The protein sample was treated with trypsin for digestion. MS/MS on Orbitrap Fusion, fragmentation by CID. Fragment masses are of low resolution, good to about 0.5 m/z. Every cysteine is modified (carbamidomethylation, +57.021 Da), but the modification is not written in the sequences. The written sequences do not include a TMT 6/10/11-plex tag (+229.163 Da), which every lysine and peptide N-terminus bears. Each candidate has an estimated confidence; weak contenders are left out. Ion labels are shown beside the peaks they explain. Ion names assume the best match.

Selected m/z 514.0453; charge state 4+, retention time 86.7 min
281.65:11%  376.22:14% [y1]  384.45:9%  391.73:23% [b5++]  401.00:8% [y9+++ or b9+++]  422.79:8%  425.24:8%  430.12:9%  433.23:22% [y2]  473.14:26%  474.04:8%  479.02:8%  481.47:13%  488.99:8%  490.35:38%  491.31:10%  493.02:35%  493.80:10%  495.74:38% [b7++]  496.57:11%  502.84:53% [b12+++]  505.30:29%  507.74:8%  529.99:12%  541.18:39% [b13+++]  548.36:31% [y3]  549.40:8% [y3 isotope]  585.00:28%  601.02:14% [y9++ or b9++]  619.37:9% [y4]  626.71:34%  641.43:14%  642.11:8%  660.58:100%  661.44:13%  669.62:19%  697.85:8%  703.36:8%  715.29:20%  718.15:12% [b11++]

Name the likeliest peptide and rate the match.
IERPGAHPLSFADGK
Certainty: confident, 98%